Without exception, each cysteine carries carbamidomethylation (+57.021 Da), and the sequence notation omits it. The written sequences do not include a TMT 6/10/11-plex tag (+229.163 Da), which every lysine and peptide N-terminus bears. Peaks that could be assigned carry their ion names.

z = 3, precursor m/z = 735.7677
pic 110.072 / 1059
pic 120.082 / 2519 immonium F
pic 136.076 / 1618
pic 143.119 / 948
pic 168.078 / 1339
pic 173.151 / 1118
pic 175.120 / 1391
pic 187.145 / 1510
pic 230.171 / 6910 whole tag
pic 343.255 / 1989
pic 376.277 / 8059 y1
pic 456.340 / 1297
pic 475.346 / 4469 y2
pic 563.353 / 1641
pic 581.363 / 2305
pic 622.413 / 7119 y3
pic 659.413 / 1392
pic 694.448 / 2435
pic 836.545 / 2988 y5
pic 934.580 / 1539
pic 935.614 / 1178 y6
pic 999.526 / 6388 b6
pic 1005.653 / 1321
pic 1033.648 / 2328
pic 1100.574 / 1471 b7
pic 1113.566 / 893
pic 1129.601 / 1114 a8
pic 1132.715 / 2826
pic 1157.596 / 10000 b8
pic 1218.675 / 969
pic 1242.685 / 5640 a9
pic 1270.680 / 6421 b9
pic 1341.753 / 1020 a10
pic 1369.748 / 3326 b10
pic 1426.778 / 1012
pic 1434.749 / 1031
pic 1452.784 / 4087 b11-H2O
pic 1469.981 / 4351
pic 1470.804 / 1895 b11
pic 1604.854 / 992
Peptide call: RPICQDTGIVTIFVK
Confidence in the match: secure, 99%
Next best: n/a
Calculated monoisotopic mass: 2204.2757 Da; Precursor mass error: +2.5 ppm; Matched intensity: 67%; Cleavages seen: 9 of 14; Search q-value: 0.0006; Stretches of unproven order: R1-D6

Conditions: The sample is from Cupriavidus necator H16. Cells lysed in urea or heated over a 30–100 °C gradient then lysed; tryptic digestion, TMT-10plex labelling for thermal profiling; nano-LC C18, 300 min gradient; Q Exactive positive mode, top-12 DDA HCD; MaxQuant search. Sample conditions: strain: H16; material: cells. Proteins were subjected to digestion with trypsin. Acquisition was done on Q Exactive. Where isotope peaks gave a fragment's charge, it was converted to its singly charged m/z.